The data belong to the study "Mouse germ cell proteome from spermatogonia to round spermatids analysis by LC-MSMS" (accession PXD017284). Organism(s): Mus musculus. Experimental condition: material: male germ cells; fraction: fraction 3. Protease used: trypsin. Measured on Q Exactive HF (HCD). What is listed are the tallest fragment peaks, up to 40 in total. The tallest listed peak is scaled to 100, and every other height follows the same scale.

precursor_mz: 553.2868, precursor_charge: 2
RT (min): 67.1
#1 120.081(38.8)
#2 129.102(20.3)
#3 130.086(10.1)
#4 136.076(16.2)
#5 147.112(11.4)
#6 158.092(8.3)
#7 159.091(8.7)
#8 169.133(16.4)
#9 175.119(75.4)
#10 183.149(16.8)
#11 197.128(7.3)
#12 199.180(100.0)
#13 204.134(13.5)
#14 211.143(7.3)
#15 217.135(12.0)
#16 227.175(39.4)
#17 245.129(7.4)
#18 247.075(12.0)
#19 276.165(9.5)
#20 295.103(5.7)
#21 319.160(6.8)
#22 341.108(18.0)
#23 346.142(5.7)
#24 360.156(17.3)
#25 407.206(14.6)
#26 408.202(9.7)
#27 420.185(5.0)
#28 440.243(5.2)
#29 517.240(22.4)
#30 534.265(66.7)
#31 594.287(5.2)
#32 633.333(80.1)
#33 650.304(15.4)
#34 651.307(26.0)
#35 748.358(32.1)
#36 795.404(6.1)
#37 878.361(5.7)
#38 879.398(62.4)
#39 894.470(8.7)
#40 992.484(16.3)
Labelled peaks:
175.119	y1
534.265	y4
633.333	y5
748.358	y6
879.398	y7
992.484	y8
227.175	b2
158.092	y1-NH3
420.185	y3-NH3
517.240	y4-NH3
199.180	a2
169.133	int VP-CO
197.128	int VP
217.135	int LM-CO
245.129	int LM
247.075	int MD
346.142	int MDV
360.156	int LMD
120.081	imm(F)
ID: ILMDVPFDR
Match probability: 99%
Mods: none; Chemical formula: C50H80N12O14S; Calculated mass: 1104.5638 Da; Precursor mass error: -4.3 ppm; Share of listed intensity explained: 72%; Backbone bonds with an ion: 6 of 8; Organism: Mus musculus; Neutral mass: 1104.559 Da